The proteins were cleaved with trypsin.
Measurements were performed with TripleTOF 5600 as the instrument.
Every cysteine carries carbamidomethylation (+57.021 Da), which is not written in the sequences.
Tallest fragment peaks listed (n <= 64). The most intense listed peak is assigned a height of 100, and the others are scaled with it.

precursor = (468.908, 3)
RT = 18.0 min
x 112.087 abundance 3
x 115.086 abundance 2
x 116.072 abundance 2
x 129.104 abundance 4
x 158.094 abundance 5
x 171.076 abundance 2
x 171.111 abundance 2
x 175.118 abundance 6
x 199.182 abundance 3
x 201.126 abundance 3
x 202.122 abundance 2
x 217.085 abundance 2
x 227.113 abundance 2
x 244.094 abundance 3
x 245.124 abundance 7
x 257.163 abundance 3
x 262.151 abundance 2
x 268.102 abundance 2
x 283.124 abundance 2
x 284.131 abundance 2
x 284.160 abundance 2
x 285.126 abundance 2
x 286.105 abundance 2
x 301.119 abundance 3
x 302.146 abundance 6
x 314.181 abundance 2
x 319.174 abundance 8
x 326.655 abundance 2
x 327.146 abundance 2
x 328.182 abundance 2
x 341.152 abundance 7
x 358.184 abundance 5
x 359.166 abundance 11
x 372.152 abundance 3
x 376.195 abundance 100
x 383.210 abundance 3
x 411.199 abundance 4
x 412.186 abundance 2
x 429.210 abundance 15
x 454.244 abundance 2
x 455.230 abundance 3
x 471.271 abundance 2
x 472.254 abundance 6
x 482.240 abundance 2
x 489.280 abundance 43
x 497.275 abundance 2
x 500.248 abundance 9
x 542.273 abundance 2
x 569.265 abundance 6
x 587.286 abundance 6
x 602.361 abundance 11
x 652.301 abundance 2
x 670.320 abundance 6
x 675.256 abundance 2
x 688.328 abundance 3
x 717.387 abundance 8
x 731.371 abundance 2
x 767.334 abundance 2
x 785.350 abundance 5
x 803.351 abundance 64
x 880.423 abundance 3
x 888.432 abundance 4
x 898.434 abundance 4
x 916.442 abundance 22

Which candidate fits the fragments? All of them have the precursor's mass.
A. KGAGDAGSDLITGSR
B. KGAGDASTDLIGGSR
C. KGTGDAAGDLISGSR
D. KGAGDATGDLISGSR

Choice B (KGAGDASTDLIGGSR).

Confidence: 99%
What each peak is:
112.087,imm(R-NH3)
158.094,y1-NH3
171.111,internal IG
175.118,y1
244.094,internal AGD
245.124,y2-NH3
257.163,b3
262.151,y2
302.146,y3-NH3
314.181,b4
319.174,y3
358.184,y4-H2O
359.166,y4-NH3
376.195,y4
411.199,b5-H2O
412.186,b5-NH3
429.210,b5
471.271,y5-H2O
472.254,y5-NH3
482.240,b6-H2O
489.280,y5
500.248,b6
569.265,b7-H2O
587.286,b7
602.361,y6
670.320,b8-H2O
688.328,b8
717.387,y7
785.350,b9-H2O
803.351,b9
888.432,y9-NH3
898.434,b10-H2O
916.442,b10